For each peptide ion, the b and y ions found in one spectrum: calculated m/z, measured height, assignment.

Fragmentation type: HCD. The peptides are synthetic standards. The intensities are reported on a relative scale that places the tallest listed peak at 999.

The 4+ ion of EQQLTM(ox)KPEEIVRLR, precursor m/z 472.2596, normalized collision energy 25
175.119 26 <y1>
258.108 33 <b2>
288.203 5 <y2>
328.732 27 <y5^2>
337.870 24 <y8^3>
380.568 34 <y9^3>
386.167 4 <b3>
393.253 19 <y6^2>
429.580 150 <y10^3>
457.775 18 <y7^2>
463.262 999 <y11^3>
499.251 2 <b4>
500.957 526 <y12^3>
506.301 304 <y8^2>
543.643 319 <y13^3>
570.348 113 <y9^2>
643.866 35 <y10^2>
694.390 45 <y11^2>

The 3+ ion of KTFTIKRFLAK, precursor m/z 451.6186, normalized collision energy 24
147.113 66 <y1>
218.150 22 <y2>
230.150 14 <b2>
381.753 7 <y6^2>
438.295 15 <y7^2>
478.302 7 <y4>
488.819 59 <y8^2>
511.811 3 <b8^2>
562.353 321 <y9^2>
568.353 28 <b9^2>
591.350 8 <b5>
603.872 285 <b10^2>
612.877 999 <y10^2>
634.404 10 <y5>
762.498 13 <y6>
875.583 6 <y7>
976.630 12 <y8>

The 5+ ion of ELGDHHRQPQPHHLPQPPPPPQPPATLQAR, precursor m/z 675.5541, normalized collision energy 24
175.119 2 <y1>
246.156 2 <y2>
374.215 7 <y3>
378.722 54 <y7^2>
427.248 999 <y8^2>
478.232 38 <b12^3>
487.299 8 <y4>
523.919 4 <b13^3>
561.613 15 <b14^3>
588.346 24 <y5>
593.964 4 <b15^3>
599.789 9 <b10^2>
636.651 415 <b16^3>
648.316 3 <b11^2>
659.383 20 <y6>
669.002 139 <b17^3>
701.352 131 <b18^3>
716.845 5 <b12^2>
733.703 102 <b19^3>
756.436 149 <y7>
766.054 41 <b20^3>
785.375 12 <b13^2>
798.405 17 <b21^3>
841.091 119 <b22^3>
841.917 37 <b14^2>
853.489 424 <y8>
954.472 112 <b16^2>
981.548 7 <y9>
1002.999 19 <b17^2>
1051.525 30 <b18^2>
1078.600 12 <y10>
1100.051 21 <b19^2>

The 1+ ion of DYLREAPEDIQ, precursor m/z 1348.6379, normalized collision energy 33
147.076 132 <y1>
279.098 259 <b2>
392.182 125 <b3>
548.283 217 <b4>
601.283 565 <y5>
672.320 138 <y6>
677.325 340 <b5>
748.362 185 <b6>
974.458 334 <b8>
1089.485 999 <b9>
1202.569 74 <b10>
1233.611 87 <y10>

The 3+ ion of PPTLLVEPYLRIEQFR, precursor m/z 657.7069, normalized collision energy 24
175.119 52 <y1>
195.113 59 <b2>
296.160 83 <b3>
409.245 102 <b4>
424.741 7 <y6^2>
450.246 48 <y3>
522.329 111 <b5>
579.289 13 <y4>
611.341 999 <y9^2>
621.397 59 <b6>
675.862 236 <y10^2>
692.373 30 <y5>
696.916 11 <b12^2>
725.396 474 <y11^2>
750.440 288 <b7>
761.437 59 <b13^2>
781.938 400 <y12^2>
825.467 28 <b14^2>
838.480 249 <y13^2>
889.004 386 <y14^2>
899.001 37 <b15^2>
937.530 447 <y15^2>
1010.556 16 <b9>

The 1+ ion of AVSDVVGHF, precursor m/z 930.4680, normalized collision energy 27
171.113 27 <b2>
303.145 653 <y2>
360.167 999 <y3>
373.172 226 <b4>
459.235 499 <y4>
472.240 351 <b5>
558.303 166 <y5>
571.309 85 <b6>
628.330 130 <b7>
673.330 101 <y6>
760.362 203 <y7>
765.389 668 <b8>

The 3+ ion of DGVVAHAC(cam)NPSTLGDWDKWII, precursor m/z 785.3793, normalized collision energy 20
132.102 169 <y1>
245.186 143 <y2>
272.124 21 <b3>
371.193 15 <b4>
511.230 20 <b10^2>
554.746 22 <b11^2>
605.269 29 <b12^2>
690.322 28 <b14^2>
747.836 22 <b15^2>
898.389 45 <b17^2>
924.399 63 <b9>
962.436 324 <b18^2>
975.493 29 <y7>
1032.515 92 <y8>
1055.476 999 <b19^2>
1112.018 353 <b20^2>
1145.599 28 <y9>
1209.532 20 <b12>
1246.647 19 <y10>
1322.616 22 <b13>

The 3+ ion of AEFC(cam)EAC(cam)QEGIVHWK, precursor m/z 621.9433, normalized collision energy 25
147.113 27 <y1>
201.087 271 <b2>
333.192 52 <y2>
348.155 40 <b3>
370.216 25 <y6^2>
470.251 71 <y3>
498.767 8 <y8^2>
508.186 36 <b4>
569.319 58 <y4>
578.782 52 <y9^2>
614.301 117 <y10^2>
637.229 9 <b5>
678.822 185 <y11^2>
708.266 25 <b6>
739.425 106 <y6>
758.837 462 <y12^2>
832.371 999 <y13^2>
868.296 13 <b7>
868.468 68 <y7>
896.893 42 <y14^2>
996.526 29 <y8>
1156.557 30 <y9>
1227.594 25 <y10>
1356.636 23 <y11>

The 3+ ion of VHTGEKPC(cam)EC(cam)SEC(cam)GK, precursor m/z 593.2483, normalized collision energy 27
147.113 14 <y1>
237.135 436 <b2>
338.182 42 <b3>
364.165 32 <y3>
563.702 87 <y9^2>
627.749 44 <y10^2>
720.781 196 <y12^2>
771.305 999 <y13^2>
816.316 38 <b14^2>
1126.396 144 <y9>